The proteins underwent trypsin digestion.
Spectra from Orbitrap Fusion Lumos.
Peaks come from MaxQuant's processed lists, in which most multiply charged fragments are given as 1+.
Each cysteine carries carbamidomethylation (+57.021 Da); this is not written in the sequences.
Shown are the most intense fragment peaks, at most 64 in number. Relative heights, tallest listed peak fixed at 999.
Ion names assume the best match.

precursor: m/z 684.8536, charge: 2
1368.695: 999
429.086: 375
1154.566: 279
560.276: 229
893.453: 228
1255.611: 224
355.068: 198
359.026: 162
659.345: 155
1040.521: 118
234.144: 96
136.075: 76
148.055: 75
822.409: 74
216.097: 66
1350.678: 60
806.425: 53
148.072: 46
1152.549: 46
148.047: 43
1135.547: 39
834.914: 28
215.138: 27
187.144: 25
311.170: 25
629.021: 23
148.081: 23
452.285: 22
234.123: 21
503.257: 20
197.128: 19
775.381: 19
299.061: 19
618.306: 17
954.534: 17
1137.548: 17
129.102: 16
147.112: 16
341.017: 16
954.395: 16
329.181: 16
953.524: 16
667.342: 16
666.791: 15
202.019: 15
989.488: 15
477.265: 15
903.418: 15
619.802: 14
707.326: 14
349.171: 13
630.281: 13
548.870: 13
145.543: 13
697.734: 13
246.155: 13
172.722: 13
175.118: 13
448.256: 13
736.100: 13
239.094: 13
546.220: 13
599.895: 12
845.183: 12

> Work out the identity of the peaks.
147.112 -> y1 +K, 234.144 -> y2 +S, 349.171 -> y3 +D, 477.265 -> y4 +K, 806.425 -> y7 +TDI, 893.453 -> y8 +S, 1040.521 -> y9 +F, 1154.566 -> y10 +N, 1255.611 -> y11 +T, 215.138 -> b2 +IT, 329.181 -> b3 +N, 129.102 -> y1-H2O, 1137.548 -> y10-NH3, 619.802 -> y11-NH3++, 197.128 -> b2-H2O, 311.170 -> b3-H2O, 187.144 -> a2, 1368.695 -> precursor

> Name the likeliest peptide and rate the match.
ITNFSTDIKDSK (very high, 99%)

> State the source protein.
Plastin-2 (Lcp1, Q61233), residues 286 to 297.

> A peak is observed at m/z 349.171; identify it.
m/z 349.171 is due to y3, that is, the last 3 residues (DSK), charge 1+.